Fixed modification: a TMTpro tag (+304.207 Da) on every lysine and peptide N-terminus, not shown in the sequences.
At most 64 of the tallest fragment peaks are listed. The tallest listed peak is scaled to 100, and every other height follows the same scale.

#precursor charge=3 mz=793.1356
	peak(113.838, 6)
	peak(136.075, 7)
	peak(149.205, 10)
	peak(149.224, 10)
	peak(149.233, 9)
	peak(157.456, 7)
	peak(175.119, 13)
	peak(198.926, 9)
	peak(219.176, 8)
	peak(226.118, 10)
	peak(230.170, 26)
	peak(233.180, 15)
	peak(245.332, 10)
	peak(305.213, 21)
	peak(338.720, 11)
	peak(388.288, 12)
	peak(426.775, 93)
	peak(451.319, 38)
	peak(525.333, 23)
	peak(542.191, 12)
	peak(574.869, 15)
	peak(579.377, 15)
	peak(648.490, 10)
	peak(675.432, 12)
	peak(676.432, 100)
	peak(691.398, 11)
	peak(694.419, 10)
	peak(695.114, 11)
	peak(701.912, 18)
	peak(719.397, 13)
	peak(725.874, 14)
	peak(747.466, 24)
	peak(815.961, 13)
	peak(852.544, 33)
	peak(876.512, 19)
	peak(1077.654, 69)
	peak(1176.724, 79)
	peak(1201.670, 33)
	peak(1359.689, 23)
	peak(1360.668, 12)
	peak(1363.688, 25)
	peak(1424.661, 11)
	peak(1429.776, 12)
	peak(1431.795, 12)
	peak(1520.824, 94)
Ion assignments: 451.319: y1 +K; 579.377: y2 +Q; 676.432: y3 +P; 338.720: y3²⁺; 747.466: y4 +A; 876.512: y5 +E; 1201.670: y8 +PEV; 852.544: b2 +KD; 426.775: b2²⁺; 1077.654: b4 +PQ; 1176.724: b5 +V; 701.912: b7²⁺ +PE; 815.961: b9²⁺ +VE; 226.118: internal PQ; 305.213: intact tag
Interpretation: KDPQVPEVEAPQK (99%)
Molecular formula: C88[13C]21H180N20[15N]6O31
Monoisotopic mass: 2376.3834 Da
Error: +0.6 ppm
Bonds covered: 9 of 12
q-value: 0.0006
Protein: Microtubule-associated protein (Map4, A0A0G2JFH2)
Organism: Mus musculus
Measured neutral mass: 2376.385 Da
Peptide ends: one end was not made by the enzyme

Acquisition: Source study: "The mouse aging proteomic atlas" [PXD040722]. The origin of the sample is Mus musculus. Experimental condition: strain: C57BL/6J; genotype: wild type; mixed in run: ages 6, 15, 24 and 30 months. Digestion of the proteins employed trypsin. Measured on Orbitrap Fusion Lumos.